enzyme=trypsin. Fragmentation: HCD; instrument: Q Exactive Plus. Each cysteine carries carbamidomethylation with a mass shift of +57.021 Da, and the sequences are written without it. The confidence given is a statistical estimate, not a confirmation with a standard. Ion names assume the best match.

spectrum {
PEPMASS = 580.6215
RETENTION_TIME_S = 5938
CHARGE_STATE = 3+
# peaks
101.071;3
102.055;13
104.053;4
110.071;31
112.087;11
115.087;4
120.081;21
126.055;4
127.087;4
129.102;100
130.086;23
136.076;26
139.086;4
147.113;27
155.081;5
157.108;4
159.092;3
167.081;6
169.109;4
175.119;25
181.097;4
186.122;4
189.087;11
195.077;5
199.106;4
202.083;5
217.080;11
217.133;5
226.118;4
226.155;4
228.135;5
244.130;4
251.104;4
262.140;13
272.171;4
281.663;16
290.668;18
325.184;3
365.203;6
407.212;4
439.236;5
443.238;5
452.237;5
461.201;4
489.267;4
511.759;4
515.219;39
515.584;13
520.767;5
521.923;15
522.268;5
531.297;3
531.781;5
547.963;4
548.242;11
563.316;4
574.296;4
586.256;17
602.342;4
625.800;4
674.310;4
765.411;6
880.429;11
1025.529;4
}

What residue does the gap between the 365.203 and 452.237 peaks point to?
That is a gap of 87.034, so it matches serine (S) (residue mass 87.032).

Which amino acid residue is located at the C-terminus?
Lysine, symbol K.

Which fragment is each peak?
129.10 = y1-H2O, 110.07 = imm. H, 147.11 = y1, 136.08 = imm. Y, 130.09 = y1-NH3, 290.67 = b5++, 281.66 = b5-H2O++, 262.14 = y2, 112.09 = imm. R-NH3, 880.43 = y7, 365.20 = b3, 765.41 = y6, 439.24 = b8-H3PO4++, 520.77 = b9-H3PO4++, 452.24 = b4, 531.78 = y9-H3PO4++, 602.34 = y5, 674.31 = b11-H2O++, 489.27 = y4, 244.13 = y2-H2O, 547.96 = precursor-H3PO4+++, 325.18 = b6-H3PO4++

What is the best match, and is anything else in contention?
RAHSKS[Phospho]LDYLNLDK
Confidence in the match: probable, 95%

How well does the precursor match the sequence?
The computed m/z is 580.6207; the error is therefore +1.3 ppm.

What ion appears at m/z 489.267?
It is y4 at m/z 489.267: the last 4 residues (NLDK), charge 1+.

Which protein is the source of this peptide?
Macrophage immunometabolism regulator (MACIR, Q96GV9), residues 162 to 175.